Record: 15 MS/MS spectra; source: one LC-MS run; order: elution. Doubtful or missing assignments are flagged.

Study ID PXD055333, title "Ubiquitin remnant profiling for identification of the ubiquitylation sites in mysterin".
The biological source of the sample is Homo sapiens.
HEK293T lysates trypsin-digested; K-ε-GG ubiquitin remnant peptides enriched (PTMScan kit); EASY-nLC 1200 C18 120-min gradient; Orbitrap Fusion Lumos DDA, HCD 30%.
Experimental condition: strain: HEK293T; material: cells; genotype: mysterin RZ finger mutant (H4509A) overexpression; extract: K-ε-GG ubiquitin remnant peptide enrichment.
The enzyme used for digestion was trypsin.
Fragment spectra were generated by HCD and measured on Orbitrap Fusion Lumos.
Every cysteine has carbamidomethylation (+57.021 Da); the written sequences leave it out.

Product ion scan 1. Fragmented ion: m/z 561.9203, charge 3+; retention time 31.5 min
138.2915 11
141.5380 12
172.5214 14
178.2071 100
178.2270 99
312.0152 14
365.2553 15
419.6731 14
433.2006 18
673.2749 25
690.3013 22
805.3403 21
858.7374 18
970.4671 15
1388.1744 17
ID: K(+114.04)SKEEYDQEEER
How sure: 65%
Alternative assignments: KSK(+114.04)EEYDQEEER [25%]
Identified fragments for the leading candidate: 673.27 [y5-17]; 690.30 [y5]; 805.34 [y6]; 433.20 [y3]

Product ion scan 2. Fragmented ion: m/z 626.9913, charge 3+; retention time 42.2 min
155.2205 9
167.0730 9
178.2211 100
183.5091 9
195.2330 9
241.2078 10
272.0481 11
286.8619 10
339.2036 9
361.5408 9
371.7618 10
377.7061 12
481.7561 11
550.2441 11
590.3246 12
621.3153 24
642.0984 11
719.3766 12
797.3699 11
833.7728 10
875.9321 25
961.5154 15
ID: KEESISLMK(+114.04)ETEGKR
How sure: 85%
Alternative assignments: something else [15%]
Identified fragments: 875.93 [y14^2]; 621.32 [p-17^3]; 961.52 [y7]; 719.38 [y6]; 590.32 [y5]

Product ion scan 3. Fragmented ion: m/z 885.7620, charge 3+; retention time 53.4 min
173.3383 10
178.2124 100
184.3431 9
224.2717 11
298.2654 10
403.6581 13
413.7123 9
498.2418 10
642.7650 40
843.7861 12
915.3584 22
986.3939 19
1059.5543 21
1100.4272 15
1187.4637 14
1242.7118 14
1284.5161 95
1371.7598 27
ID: ALK(+114.04)PSVKVYAAEPSNADDCYQSK
How sure: 50%
Alternative assignments: ALKPSVK(+114.04)VYAAEPSNADDCYQSK [40%]
Identified fragments for the leading candidate: 1284.52 [y11]; 642.77 [y11^2]; 1371.76 [b12]; 915.36 [y7]; 986.39 [y8]; 1100.43 [y9]; 1242.71 [b11]; 1187.46 [y10]

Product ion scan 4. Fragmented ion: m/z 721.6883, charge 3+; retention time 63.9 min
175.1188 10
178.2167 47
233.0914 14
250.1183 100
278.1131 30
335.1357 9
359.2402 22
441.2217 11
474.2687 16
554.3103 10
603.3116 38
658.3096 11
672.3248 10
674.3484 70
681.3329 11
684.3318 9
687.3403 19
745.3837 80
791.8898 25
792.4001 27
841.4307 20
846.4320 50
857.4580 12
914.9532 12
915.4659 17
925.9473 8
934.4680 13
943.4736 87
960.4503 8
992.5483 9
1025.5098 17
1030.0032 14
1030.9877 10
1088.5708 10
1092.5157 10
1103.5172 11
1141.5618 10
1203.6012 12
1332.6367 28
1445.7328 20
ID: NYGFVHIEDK(+114.04)TAAEDAIR
How sure: 99%
Identified fragments: 250.12 [a2]; 943.47 [y16^2]; 745.38 [y7]; 674.35 [y6]; 846.43 [y8]; 603.31 [y5]; 278.11 [b2]; 1332.64 [y11]; 791.89 [y13^2]; 359.24 [y3]; 1445.73 [y12]; 841.43 [y14^2]; 474.27 [y4]; 934.47 [y16-18^2]; 1203.60 [y10]; 914.95 [y15^2]; 441.22 [int GFVH]; 658.31 [y11-17^2]; 1088.57 [y9]; 175.12 [y1]; 335.14 [b3]; 960.45 [b8]

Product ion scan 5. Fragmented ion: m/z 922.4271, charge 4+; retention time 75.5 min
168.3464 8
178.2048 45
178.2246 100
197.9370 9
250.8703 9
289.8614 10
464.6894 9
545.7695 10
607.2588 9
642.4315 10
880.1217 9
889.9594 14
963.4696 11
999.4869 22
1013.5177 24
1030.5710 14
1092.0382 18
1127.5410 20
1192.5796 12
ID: CFGFVTYSNVEEADAAM(+15.99)AASPHAVDGNTVELK(+114.04)R
How sure: 60%
Alternative assignments: something else [40%]
Identified fragments: 1013.52 [y8-17]; 1127.54 [y21^2]; 1092.04 [y20^2]; 889.96 [y16^2]; 1030.57 [y8]; 963.47 [y17^2]

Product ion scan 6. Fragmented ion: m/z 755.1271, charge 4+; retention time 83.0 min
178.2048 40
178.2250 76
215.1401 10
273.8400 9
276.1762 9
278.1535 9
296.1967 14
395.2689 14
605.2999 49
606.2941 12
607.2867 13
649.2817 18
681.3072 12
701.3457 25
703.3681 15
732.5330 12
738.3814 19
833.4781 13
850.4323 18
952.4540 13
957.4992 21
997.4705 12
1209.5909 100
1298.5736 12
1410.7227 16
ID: ETAHSVLGSDANDVVITVPFDFGEK(+114.04)QK
How sure: 55%
Alternative assignments: something else [45%]
Identified fragments: 1209.59 [y9]; 605.30 [y9^2]; 738.38 [b7]; 850.43 [y6]; 649.28 [b13^2]; 703.37 [y5]; 607.29 [b6-18]; 997.47 [b10]; 215.14 [int IT]

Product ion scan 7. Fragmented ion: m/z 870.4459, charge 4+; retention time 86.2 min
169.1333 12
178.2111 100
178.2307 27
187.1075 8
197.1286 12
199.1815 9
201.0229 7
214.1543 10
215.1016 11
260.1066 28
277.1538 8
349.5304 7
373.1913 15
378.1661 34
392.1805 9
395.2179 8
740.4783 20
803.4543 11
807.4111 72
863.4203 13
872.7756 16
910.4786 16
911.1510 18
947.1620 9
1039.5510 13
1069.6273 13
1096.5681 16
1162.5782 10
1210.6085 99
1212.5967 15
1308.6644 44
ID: VDYIMQLPVPMDAALNK(+114.04)EELLEYEEKKR
How sure: 20%
Alternative assignments: VDYIMQLPVPMDAALNKEELLEYEEKK(+114.04)R [20%]; VDYIMQLPVPMDAALNKEELLEYEEK(+114.04)KR [20%]; something else [40%]
Identified fragments for the leading candidate: 1210.61 [y19^2]; 807.41 [y19^3]; 1308.66 [y21^2]; 378.17 [b3]; 260.11 [int MQ]; 872.78 [y21^3]; 1096.57 [y17^2]; 910.48 [y22^3]; 373.19 [int IMQ]; 863.42 [b7]; 169.13 [int PV-28]; 197.13 [int PV]; 215.10 [b2]; 392.18 [int DYI]; 277.15 [int YI]; 187.11 [a2]

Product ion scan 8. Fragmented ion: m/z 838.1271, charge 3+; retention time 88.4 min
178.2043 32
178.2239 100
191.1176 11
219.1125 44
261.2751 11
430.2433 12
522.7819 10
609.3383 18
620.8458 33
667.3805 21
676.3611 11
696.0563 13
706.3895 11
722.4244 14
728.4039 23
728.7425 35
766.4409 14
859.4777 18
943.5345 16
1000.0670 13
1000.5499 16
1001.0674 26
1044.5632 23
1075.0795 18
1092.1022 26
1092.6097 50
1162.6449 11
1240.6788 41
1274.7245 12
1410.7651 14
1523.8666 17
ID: VWLIDDILEK(+114.04)INSHLPSHIR
How sure: 90%
Identified fragments: 1044.56 [b17^2]; 609.34 [y5]; 859.48 [y7]; 722.42 [y6]; 430.24 [y7^2]

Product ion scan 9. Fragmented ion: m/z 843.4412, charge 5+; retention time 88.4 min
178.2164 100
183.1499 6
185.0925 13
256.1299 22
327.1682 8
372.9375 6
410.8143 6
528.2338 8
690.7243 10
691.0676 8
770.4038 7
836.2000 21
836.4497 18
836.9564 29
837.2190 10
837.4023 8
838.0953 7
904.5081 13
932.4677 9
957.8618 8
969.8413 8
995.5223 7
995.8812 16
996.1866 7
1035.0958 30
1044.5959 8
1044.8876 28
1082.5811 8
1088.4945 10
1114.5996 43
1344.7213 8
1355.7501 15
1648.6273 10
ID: (+42.01)-AAAANSGSSLPLFDCPTWAGKPPPGLHLDVVK(+114.04)GDKLIEK
How sure: 30%
Alternative assignments: (+42.01)-AAAANSGSSLPLFDCPTWAGKPPPGLHLDVVKGDK(+114.04)LIEK [30%]; something else [40%]
Identified fragments for the leading candidate: 1114.60 [y29^3]; 1035.10 [y18^2]; 256.13 [b3]; 185.09 [b2]; 528.23 [b6]; 327.17 [b4]; 1044.60 [y8]; 995.52 [y26^3]

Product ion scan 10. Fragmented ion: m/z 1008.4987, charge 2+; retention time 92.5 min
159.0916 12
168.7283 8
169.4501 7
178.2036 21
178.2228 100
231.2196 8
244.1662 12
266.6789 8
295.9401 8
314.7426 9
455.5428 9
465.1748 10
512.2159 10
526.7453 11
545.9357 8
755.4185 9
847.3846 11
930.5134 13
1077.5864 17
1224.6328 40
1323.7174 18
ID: EVWDYVFFK(+114.04)EAPFPK
How sure: 90%
Identified fragments: 1224.63 [y9]; 1323.72 [y10]; 1077.59 [y8]; 930.51 [y7]; 159.09 [imm(W)]; 244.17 [y2]; 512.22 [b4-18]

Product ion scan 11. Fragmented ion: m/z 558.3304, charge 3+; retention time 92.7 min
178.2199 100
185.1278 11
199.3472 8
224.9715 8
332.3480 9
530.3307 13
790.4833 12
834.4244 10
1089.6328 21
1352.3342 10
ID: IATANLGK(+114.04)FLELLR
How sure: 90%
Identified fragments: 1089.63 [y8]; 530.33 [y4]; 790.48 [y6]; 185.13 [b2]

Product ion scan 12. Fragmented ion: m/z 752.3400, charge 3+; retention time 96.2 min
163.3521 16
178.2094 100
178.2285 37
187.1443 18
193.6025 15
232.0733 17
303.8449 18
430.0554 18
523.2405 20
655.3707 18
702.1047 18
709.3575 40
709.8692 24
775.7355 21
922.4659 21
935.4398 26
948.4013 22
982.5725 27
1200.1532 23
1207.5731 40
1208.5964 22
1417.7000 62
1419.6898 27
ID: ACDESFQPLGDIMK(+114.04)MWGR
How sure: 60%
Alternative assignments: something else [40%]
Identified fragments: 1417.70 [y11]; 1207.57 [y9]; 709.36 [y11^2]; 232.07 [b2]

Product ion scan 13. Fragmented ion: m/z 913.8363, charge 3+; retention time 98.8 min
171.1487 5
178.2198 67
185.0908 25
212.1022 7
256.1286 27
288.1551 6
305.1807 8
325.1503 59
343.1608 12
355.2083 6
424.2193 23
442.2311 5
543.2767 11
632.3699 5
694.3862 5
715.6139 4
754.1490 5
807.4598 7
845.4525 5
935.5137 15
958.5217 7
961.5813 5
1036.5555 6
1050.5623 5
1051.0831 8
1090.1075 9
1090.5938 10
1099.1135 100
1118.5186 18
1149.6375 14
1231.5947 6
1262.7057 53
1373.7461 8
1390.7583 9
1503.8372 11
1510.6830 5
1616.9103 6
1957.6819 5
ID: (+42.01)-AAASVTPPGSLELLQPGFSK(+114.04)TLLGTK
How sure: 90%
Identified fragments: 1099.11 [y20^2]; 325.15 [b4-18]; 1262.71 [y11]; 256.13 [b3]; 185.09 [b2]; 424.22 [b5-18]; 1149.64 [y21^2]; 343.16 [b4]; 1503.84 [y13]; 543.28 [b6]; 1090.59 [y20-17^2]; 1390.76 [y12]; 1090.11 [y20-18^2]; 1373.75 [y12-17]; 305.18 [y3]; 288.16 [y3-17]; 442.23 [b5]

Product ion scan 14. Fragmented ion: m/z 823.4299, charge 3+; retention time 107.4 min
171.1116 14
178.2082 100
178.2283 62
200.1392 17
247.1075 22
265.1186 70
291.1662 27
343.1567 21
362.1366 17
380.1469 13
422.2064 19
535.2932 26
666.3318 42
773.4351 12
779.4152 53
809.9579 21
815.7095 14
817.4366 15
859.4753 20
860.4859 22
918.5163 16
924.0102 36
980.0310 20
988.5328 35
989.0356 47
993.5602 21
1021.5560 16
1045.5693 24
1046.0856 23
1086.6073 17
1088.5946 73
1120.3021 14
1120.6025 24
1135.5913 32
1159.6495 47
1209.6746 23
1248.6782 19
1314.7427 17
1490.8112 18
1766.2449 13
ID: EYSLEEVKELLNK(+114.04)LMLMSGK
How sure: 99%
Identified fragments: 1088.59 [y18^2]; 265.12 [a2]; 779.42 [y7]; 989.04 [y16^2 isotope]; 666.33 [y6]; 924.01 [y15^2]; 988.53 [y16^2]; 1135.59 [y9]; 291.17 [y3]; 535.29 [y5]; 809.96 [y13^2]; 980.03 [y16-17^2]; 1248.68 [y10]; 422.21 [y4]; 1490.81 [y12]; 362.14 [b3-18]; 1021.56 [y8]; 817.44 [p-18^3]; 380.15 [b3]

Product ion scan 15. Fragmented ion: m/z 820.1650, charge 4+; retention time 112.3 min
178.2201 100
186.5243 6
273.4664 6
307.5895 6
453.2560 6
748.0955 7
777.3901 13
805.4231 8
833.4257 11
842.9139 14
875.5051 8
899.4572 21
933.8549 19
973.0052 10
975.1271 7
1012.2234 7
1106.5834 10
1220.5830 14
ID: KAFITEDK(+114.04)TELYMLFINCLEDSILEK
How sure: 55%
Alternative assignments: K(+114.04)AFITEDKTELYMLFINCLEDSILEK [30%]
Identified fragments for the leading candidate: 899.46 [b14^2]; 842.91 [b13^2]; 1220.58 [y10]; 777.39 [b12^2]; 833.43 [y7]; 973.01 [b15^2]; 805.42 [b7]